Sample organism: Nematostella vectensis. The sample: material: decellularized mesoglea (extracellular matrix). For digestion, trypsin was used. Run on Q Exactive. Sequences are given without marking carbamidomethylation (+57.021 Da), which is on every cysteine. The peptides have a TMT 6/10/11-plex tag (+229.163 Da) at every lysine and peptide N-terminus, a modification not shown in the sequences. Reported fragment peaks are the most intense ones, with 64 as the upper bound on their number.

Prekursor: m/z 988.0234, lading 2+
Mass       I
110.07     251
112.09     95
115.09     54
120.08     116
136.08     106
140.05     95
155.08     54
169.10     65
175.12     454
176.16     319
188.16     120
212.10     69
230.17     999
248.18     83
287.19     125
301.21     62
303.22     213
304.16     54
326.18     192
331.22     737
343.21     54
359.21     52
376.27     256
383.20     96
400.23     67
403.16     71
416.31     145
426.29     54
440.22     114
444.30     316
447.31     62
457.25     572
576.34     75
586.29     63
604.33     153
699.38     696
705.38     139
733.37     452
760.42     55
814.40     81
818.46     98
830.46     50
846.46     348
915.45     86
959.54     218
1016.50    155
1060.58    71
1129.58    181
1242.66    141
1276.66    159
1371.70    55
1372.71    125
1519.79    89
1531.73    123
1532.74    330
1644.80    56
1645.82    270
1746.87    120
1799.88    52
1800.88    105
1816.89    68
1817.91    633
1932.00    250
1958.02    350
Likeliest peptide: TICEILTTDLEGGPAR (0.99)
Modifications: only the fixed ones
Theoretical neutral mass: 1974.0295 Da
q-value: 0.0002
Protein: Ropporin-1-like protein (NEMVEDRAFT_v1g161278, A7RPJ8)
Order not fixed by the main ion series: P14-A15
Ion assignments: 112.09 [imm R-NH3] | 155.08 [internal GP] | 169.10 [internal PA] | 175.12 [y1] | 212.10 [internal GGP] | 230.17 [intact tag] | 303.22 [a1] | 326.18 [y3-NH3] | 331.22 [b1] | 343.21 [y3] | 383.20 [y4-NH3] | 400.23 [y4] | 403.16 [internal ICE] | 416.31 [a2] | 426.29 [b2-H2O] | 440.22 [y5-NH3] | 444.30 [b2] | 457.25 [y5] | 576.34 [a3] | 586.29 [y6] | 604.33 [b3] | 699.38 [y7] | 705.38 [a4] | 733.37 [b4] | 814.40 [y8] | 818.46 [a5] | 846.46 [b5] | 915.45 [y9] | 959.54 [b6] | 1016.50 [y10] | 1060.58 [b7] | 1129.58 [y11] | 1242.66 [y12] | 1276.66 [b9] | 1371.70 [y13] | 1531.73 [y14]